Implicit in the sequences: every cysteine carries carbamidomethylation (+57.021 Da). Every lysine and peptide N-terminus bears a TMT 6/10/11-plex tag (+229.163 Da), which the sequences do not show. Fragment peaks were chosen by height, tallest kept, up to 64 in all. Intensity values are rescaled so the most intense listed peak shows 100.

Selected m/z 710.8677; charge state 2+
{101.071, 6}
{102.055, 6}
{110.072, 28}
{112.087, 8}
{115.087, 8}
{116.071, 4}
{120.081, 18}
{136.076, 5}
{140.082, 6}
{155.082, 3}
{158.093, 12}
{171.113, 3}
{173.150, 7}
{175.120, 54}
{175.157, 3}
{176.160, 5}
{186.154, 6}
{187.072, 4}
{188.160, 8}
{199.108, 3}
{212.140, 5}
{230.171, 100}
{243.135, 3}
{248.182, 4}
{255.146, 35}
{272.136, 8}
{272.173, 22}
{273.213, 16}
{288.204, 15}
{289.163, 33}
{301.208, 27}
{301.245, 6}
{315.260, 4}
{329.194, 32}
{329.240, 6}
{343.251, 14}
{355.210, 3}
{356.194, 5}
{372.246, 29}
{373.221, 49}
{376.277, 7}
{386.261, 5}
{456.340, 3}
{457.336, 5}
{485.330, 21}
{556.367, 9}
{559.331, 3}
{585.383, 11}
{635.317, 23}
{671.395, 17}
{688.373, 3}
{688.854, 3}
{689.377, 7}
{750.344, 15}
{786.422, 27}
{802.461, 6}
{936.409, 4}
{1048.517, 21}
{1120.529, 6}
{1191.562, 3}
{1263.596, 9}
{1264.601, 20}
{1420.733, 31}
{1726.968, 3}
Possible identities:
* AALADDFDTPR | firm
Mods: only the fixed ones; Chemical formula: C59[13C]4H98N15[15N]O21; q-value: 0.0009; Measured neutral mass: 1419.721 Da
Interpreted peaks:
{101.071, 6} none
{102.055, 6} none
{110.072, 28} none
{112.087, 8} immonium R-NH3
{115.087, 8} none
{116.071, 4} none
{120.081, 18} immonium F
{136.076, 5} none
{140.082, 6} none
{155.082, 3} none
{158.093, 12} y1-NH3
{171.113, 3} internal-TP-CO
{173.150, 7} none
{175.120, 54} y1
{175.157, 3} none
{176.160, 5} none
{186.154, 6} none
{187.072, 4} internal-AD
{188.160, 8} none
{199.108, 3} internal-TP
{212.140, 5} none
{230.171, 100} tag ion
{243.135, 3} none
{248.182, 4} none
{255.146, 35} y2-NH3
{272.136, 8} none
{272.173, 22} y2
{273.213, 16} a1
{288.204, 15} none
{289.163, 33} none
{301.208, 27} b1
{301.245, 6} none
{315.260, 4} none
{329.194, 32} none
{329.240, 6} none
{343.251, 14} none
{355.210, 3} y3-H2O
{356.194, 5} y3-NH3
{372.246, 29} b2
{373.221, 49} y3
{376.277, 7} none
{386.261, 5} none
{456.340, 3} none
{457.336, 5} a3
{485.330, 21} b3
{556.367, 9} b4
{559.331, 3} none
{585.383, 11} none
{635.317, 23} y5
{671.395, 17} b5
{688.373, 3} none
{688.854, 3} none
{689.377, 7} none
{750.344, 15} y6
{786.422, 27} b6
{802.461, 6} none
{936.409, 4} y8
{1048.517, 21} b8
{1120.529, 6} y10
{1191.562, 3} none
{1263.596, 9} none
{1264.601, 20} none
{1420.733, 31} prec
{1726.968, 3} none

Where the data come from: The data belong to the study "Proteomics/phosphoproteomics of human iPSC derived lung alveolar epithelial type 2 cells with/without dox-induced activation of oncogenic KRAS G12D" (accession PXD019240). Taxonomy: Homo sapiens. Sample details: strain: iPSC line with NKX2-1 GFP and SFTPC tdTomato reporters; material: iPSC-derived alveolar epithelial type 2 cells; genotype: doxycycline-inducible KRAS G12D in AAVS1; extract: whole proteome; tmt mix: doxycycline vs vehicle. Proteins were digested with trypsin. What were the spectra measured on? Q Exactive HF-X. The software merged each recognised isotope cluster into one peak at charge 1.